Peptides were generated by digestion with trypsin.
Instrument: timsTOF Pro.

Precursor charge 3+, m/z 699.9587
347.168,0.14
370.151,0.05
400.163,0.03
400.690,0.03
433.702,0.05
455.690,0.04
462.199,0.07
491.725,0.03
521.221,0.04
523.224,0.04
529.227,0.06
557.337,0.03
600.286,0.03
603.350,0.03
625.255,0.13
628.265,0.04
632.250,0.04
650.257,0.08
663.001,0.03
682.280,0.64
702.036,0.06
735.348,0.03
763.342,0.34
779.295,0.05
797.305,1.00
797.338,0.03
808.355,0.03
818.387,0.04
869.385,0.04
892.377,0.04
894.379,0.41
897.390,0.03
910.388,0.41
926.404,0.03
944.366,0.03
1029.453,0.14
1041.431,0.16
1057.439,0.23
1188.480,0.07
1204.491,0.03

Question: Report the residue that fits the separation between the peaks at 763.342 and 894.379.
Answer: They sit 131.037 apart, and that matches methionine (M) (residue mass 131.040).

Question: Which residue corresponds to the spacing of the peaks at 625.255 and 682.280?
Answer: The separation is 57.025, consistent with glycine (G) at residue mass 57.021.

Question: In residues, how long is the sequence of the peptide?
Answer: 17 residues in total.

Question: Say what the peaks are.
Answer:
* 347.168 = y3
* 462.199 = y4
* 625.255 = y5
* 682.280 = y6
* 797.305 = y7
* 910.388 = y8
* 1041.431 = y9
* 521.221 = y9²⁺
* 1204.491 = y10
* 650.257 = b5
* 763.342 = b6
* 894.379 = b7
* 1057.439 = b8
* 529.227 = b8²⁺
* 1188.480 = b9
* 779.295 = y7-H2O
* 892.377 = y8-H2O
* 370.151 = b3-H2O
* 632.250 = b5-H2O
* 735.348 = a6
* 1029.453 = a8
* 400.163 = int. HFD
* 523.224 = int. DLMY

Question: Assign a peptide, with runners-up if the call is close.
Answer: YSHFDLMYMIDGYDGDR 99%

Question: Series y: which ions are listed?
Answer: y3, y4, y5, y6, y7, y8, y9 and y10.

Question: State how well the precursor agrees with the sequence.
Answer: The error is -3.1 ppm relative to the theoretical m/z of 699.9609.

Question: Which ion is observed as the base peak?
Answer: m/z 797.305 represents y7, namely the last 7 residues (DGYDGDR), charge 1+.

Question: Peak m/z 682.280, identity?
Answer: At m/z 682.280: y6, corresponding to the last 6 residues (GYDGDR), charge 1+.